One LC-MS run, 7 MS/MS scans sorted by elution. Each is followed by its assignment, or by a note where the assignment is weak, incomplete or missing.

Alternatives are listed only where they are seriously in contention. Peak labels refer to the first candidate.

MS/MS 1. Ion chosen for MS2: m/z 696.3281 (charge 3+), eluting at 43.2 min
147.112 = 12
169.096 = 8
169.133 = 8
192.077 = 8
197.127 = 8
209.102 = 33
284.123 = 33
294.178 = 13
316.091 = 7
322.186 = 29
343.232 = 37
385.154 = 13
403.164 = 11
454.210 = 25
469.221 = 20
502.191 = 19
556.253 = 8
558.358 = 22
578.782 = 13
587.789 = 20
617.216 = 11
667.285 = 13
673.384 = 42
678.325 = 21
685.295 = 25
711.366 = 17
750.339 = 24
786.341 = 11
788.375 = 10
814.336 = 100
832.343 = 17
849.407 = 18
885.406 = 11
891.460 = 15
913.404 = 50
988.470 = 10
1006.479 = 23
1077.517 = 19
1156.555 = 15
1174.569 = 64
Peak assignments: 147.11: y1 | 169.10: internal PA | 169.13: internal VP-CO | 197.13: internal VP | 209.10: b2 | 284.12: internal PAD | 322.19: b3 | 343.23: y3 | 469.22: b4 | 502.19: internal PADW(diox) | 556.25: b5 | 558.36: y5 | 578.78: y10-H2O++ | 587.79: y10++ | 617.22: internal PADW(diox)D | 667.29: b6-H2O | 673.38: y6 | 685.30: b6 | 750.34: b7-CH4SO | 786.34: a7 | 814.34: b7 | 849.41: b8-CH4SO | 885.41: a8 | 891.46: y7 | 913.40: b8 | 988.47: y8-H2O | 1006.48: y8 | 1077.52: y9 | 1156.56: y10-H2O | 1174.57: y10
Suggested sequence: AHLM(ox)SEEVPADW(diox)DSKPVK - very likely
Calculated mass: 2085.9677 Da
Matched intensity: 84%
Source protein: Protein disulfide-isomerase (MEDL_49254, A0A8S3TYR7)
Species: Mytilus edulis

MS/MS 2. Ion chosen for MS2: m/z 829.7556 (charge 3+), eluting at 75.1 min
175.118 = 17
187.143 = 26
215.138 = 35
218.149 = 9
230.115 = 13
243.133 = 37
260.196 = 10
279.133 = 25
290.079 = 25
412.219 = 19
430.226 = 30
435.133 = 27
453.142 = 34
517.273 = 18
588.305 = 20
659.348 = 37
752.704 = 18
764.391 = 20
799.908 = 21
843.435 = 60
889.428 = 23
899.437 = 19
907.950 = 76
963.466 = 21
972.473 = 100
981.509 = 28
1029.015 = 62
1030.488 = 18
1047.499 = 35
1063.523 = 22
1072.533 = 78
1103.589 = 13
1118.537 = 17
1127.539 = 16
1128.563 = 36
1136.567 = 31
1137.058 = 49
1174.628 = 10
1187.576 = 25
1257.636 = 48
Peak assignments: 175.12: y1 | 187.14: a2 | 215.14: b2 | 230.12: internal TQ | 243.13: internal LE | 412.22: b4-H2O | 430.23: b4 | 517.27: y5 | 588.31: y6 | 659.35: y7 | 764.39: y15++ | 799.91: y16++ | 843.44: y17++ | 889.43: y9 | 899.44: y18-NH3++ | 907.95: y18++ | 963.47: y19-H2O++ | 972.47: y19++ | 1029.02: y20++ | 1030.49: y11-NH3 | 1047.50: y11 | 1063.52: y21-H2O++ | 1072.53: y21++ | 1127.54: y22-H2O++ | 1136.57: y22++ | 1257.64: y13
Suggested sequence: ITQSLEESANRPISATEAAAAAER selected as M+1 - very likely
Calculated mass: 2485.2409 Da
Matched intensity: 73%
Source protein: HECT-type E3 ubiquitin transferase (MEDL_43243, A0A8S3TA28)
Species: Mytilus edulis

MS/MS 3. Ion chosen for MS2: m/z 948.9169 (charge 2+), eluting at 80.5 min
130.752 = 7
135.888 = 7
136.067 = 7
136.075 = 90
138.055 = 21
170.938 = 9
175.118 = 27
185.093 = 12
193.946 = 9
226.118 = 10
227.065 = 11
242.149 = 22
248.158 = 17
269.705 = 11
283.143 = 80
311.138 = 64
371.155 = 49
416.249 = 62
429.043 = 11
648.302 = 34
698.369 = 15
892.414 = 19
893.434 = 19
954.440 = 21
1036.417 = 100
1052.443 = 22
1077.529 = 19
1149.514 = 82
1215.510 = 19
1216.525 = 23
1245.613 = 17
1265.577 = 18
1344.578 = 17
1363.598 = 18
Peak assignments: 136.08: Y immonium | 242.15: internal LQ | 248.16: y2 | 283.14: a2 | 311.14: b2 | 416.25: y4 | 892.41: y8 | 1052.44: y9 | 1215.51: y10
Suggested sequence: YFLQEYC(cam)TC(cam)NTPATK selected as M+1 - very likely
Calculated mass: 1894.8230 Da
Matched intensity: 41%
Source protein: VWFD domain-containing protein (MEDL_7682, A0A8S3Q6P2)
Species: Mytilus edulis

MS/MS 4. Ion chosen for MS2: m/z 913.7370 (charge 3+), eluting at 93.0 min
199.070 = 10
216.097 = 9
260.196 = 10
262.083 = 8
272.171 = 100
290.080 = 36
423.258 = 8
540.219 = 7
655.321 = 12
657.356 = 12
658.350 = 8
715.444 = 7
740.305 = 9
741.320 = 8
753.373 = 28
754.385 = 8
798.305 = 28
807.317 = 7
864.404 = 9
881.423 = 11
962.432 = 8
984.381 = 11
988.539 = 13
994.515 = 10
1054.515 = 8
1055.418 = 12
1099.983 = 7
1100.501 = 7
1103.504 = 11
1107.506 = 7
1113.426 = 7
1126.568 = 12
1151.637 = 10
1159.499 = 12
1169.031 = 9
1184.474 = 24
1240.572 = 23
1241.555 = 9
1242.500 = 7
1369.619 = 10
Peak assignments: 216.10: internal QS | 260.20: y2 | 262.08: a2 | 290.08: b2 | 423.26: y3 | 540.22: b4 | 753.37: y6 | 798.31: b6 | 807.32: b13++ | 864.40: y7-NH3 | 881.42: y7 | 962.43: y16-NH3++ | 984.38: b7 | 994.52: y8 | 1055.42: b8 | 1099.98: y18++ | 1159.50: y19-H2O++ | 1184.47: b9 | 1240.57: y10 | 1369.62: y11
Suggested sequence: C(cam)EIHEEWAEGKEDMLQSQDYLK selected as M+1 - near certain
Calculated mass: 2737.2000 Da
Matched intensity: 51%
Source protein: F-actin cross-linking protein (MEDL_7186, A0A8S3Q5J1)
Species: Mytilus edulis

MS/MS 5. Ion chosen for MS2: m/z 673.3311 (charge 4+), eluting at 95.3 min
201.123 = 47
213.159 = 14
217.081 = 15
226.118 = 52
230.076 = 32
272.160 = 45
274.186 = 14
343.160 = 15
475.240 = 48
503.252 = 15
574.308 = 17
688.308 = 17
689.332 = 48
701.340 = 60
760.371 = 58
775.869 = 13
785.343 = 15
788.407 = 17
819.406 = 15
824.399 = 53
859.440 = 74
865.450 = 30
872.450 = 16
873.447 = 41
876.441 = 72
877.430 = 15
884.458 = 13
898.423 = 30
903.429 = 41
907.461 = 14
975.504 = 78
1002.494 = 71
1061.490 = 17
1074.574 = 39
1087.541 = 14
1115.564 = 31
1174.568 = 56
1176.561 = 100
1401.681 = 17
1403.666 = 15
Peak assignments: 226.12: b2-H2O | 272.16: internal LTG | 475.24: y3 | 574.31: y4 | 688.31: b6 | 701.34: y12++ | 788.41: y6 | 884.46: b17-H2O++ | 903.43: y7 | 1002.49: y8 | 1087.54: b10 | 1174.57: b11 | 1176.56: y10 | 1401.68: y12
Suggested sequence: DKDISELTGQSLPQSSVDDVVYHR selected as M+2 - very likely
Calculated mass: 2687.3039 Da
Matched intensity: 41%

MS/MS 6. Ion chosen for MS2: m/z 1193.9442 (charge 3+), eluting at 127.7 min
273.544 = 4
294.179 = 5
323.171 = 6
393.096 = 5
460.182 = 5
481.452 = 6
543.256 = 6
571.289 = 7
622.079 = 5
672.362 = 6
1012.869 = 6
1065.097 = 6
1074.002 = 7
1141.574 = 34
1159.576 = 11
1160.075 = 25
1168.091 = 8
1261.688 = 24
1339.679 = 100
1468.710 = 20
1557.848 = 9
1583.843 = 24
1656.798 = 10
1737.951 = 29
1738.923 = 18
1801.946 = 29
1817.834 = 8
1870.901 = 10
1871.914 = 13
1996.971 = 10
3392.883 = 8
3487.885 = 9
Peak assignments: 323.17: internal PPQ | 543.26: y4-H2O | 571.29: y9++ | 1141.57: y9 | 1159.58: y20++ | 1160.08: b21-H2O++ | 1261.69: b11 | 1339.68: y11 | 1468.71: y12 | 1583.84: b14 | 1656.80: y14
Suggested sequence: VLFTEGKPLFEPPQPIESTEPTPEQILEQER selected as M+1 - toss-up

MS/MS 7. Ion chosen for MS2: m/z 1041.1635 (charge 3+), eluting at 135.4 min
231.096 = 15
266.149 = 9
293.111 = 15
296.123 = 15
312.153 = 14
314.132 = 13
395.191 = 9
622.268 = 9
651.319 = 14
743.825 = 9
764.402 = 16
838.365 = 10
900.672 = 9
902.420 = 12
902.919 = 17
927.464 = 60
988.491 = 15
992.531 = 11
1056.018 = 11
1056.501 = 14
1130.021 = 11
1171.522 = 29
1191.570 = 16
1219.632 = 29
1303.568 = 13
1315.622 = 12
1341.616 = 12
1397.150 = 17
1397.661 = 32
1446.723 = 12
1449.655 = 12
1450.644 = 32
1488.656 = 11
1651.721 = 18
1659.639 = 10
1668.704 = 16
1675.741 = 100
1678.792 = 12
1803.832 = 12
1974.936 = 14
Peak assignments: 231.10: b2 | 293.11: internal YE | 312.15: b3-H2O | 622.27: b5 | 651.32: y5 | 764.40: y6 | 838.37: y13++ | 902.42: y14++ | 902.92: y14++ M+1 | 927.46: y7 | 1171.52: y9 | 1449.66: y11 | 1675.74: y13 | 1803.83: y14
Suggested sequence: ETVYEIQFHAVKPEFMEDYLNQFSR selected as M+1 - likely; ETVYEIQ(deam)FHAVKPEFMEDYLNQFSR - long shot
Source protein: Protein NipSnap homolog 1,Protein NipSnap homolog 2,Protein NipSnap (MEDL_18451, A0A8S3R5M2)
Species: Mytilus edulis

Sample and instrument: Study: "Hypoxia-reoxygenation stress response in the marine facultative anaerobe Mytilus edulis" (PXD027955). Organism of origin: Mytilus edulis. The sample: material: digestive gland mitochondria; extract: phosphoprotein enrichment; treatment: normoxic control. The enzyme used for digestion was trypsin. Measured on Q Exactive.